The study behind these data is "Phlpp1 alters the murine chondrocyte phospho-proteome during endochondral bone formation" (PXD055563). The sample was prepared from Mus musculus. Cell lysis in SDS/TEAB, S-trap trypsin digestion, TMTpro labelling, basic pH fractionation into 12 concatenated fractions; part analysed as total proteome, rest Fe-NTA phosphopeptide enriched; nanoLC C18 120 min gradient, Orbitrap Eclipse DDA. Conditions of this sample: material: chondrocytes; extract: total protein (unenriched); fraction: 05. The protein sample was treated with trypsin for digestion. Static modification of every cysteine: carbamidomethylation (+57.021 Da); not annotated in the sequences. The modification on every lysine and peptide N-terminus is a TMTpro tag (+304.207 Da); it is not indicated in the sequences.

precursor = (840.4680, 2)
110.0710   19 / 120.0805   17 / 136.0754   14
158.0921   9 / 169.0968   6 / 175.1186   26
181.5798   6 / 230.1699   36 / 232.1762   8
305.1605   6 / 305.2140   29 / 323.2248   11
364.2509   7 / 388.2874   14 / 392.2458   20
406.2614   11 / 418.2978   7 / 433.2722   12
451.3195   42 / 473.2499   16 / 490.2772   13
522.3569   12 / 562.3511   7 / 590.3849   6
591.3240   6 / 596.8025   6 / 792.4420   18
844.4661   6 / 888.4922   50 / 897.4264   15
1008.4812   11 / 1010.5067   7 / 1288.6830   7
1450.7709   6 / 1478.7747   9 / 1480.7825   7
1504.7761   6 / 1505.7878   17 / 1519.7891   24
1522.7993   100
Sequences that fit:
  SLGTEPSLTPAFR 99%
Modifications: only the fixed ones | Chemical formula: C69[13C]7H123N17[15N]2O23 | Monoisotopic mass: 1678.9215 Da | Mass error: -0.0 ppm | Backbone bonds with an ion: 6 of 12 | Protein match: Inositol 1,4,5-trisphosphate receptor-interacting protein-like 2 (Itpripl2, Q3UV16) | Protein positions: 192-204 | Order not fixed by the main ion series: L2-G3, T4-E5, P6-L8, P10-F12
Explained peaks:
immonium F	120.0805
y_1-NH3	158.0921
y_1	175.1186
y_2-NH3	305.1605
intact tag	305.2140
a_1	364.2509
b_1	392.2458
y_4-NH3	473.2499
y_4	490.2772
b_3	562.3511
y_5	591.3240
b_5	792.4420
y_8	888.4922
y_12	1288.6830